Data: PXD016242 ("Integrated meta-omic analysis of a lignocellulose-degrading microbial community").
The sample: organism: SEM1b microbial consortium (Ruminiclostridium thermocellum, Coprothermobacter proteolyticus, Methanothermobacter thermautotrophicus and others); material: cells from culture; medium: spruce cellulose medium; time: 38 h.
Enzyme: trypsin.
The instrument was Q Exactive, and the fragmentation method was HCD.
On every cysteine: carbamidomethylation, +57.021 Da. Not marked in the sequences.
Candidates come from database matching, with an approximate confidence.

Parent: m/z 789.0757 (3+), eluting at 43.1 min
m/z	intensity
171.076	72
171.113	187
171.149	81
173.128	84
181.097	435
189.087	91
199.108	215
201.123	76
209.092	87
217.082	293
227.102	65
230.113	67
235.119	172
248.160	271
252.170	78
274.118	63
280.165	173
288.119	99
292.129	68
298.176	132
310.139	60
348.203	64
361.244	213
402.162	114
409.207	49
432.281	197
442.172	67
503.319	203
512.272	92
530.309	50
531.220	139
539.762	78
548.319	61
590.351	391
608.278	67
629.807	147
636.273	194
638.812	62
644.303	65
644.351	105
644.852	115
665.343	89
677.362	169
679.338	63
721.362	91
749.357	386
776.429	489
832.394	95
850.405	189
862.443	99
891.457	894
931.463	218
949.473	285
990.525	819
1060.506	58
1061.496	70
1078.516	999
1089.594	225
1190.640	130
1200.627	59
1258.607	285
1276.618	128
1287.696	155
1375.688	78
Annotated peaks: 1078.516 b10; 891.457 y8; 990.525 y9; 776.429 y7; 181.097 int. PT-H2O; 590.351 y6; 749.357 b7; 217.082 b2; 949.473 b9; 1258.607 b12-H2O; 248.160 y2; 1089.594 y10; 931.463 b9-H2O; 199.108 int. PT; 361.244 y3; 503.319 y5; 432.281 y4; 636.273 b6; 850.405 b8; 171.113 int. PT-CO; 280.165 int. PTV-H2O; 235.119 int. PH; 677.362 int. PHITVE; 1287.696 y12; 629.807 b12-H2O 2+; 298.176 int. PTV; 1190.640 y11; 1276.618 b12; 644.852 y12 2+ isotope; 402.162 b4; 644.351 y12 2+; 288.119 b3; 832.394 b8-H2O; 512.272 int. PTVVD; 721.362 a7; 189.087 a2; 209.092 int. EP-H2O; 173.128 int. TV-CO; 1375.688 b13; 539.762 b10 2+; 201.123 int. TV; 1061.496 b10-NH3; 230.113 int. SAA; 608.278 a6; 227.102 int. EP; 348.203 int. PHI; 274.118 int. WS; 679.338 b13-H2O 2+; 638.812 b12 2+; 548.319 int. PHITV; 1060.506 b10-H2O
Putative IDs:
#1 TDANPHITVEPTVVDWSAALTK (prob. 99%)
PTMs: none
Molecular formula: C105H165N27O35
Theoretical neutral mass: 2364.1961 Da
Source protein: Extracellular solute-binding protein family 1 (Cthe_1020, A3DE73)
Residues: 75-96
Peptide ends: one end was not made by the enzyme